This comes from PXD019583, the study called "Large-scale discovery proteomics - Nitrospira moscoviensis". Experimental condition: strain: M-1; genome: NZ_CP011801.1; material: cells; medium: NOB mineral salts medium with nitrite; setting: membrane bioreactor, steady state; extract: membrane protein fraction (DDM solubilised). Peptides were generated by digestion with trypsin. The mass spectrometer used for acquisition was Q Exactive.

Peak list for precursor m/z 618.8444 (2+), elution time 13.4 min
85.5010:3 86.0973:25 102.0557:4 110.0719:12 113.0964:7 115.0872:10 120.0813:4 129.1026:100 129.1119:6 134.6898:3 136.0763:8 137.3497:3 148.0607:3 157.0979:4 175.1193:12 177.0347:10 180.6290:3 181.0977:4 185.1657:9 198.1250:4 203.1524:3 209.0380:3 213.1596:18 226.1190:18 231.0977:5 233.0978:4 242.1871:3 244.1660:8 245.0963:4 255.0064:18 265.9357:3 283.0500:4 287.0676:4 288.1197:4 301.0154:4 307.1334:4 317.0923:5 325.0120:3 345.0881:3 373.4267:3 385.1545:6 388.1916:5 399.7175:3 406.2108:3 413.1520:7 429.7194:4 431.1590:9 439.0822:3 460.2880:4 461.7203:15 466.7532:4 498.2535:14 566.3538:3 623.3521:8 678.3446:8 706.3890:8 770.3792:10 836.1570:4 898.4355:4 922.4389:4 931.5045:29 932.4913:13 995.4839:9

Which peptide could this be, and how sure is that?
LKPQM[Oxidation]YATIR
Confidence: 98%

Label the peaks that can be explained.
ion	m/z
y1	175.1193
y4	460.2880
y5	623.3521
y6	770.3792
y7	898.4355
y8++	498.2535
b2	242.1871
y6-CH4SO	706.3890
y8-CH4SO	931.5045
imm(L/I)	86.0973
imm(R)	129.1119
imm(Y)	136.0763

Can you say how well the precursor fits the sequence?
The calculated value is m/z 618.8421, and the resulting error is +3.7 ppm.

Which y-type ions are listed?
y1, y4, y5, y6, y7 and y8.

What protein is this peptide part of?
Putative Heavy metal efflux system, membrane fusion protein (NITMOv2_2615, A0A0K2GDK0), residues 354 to 363.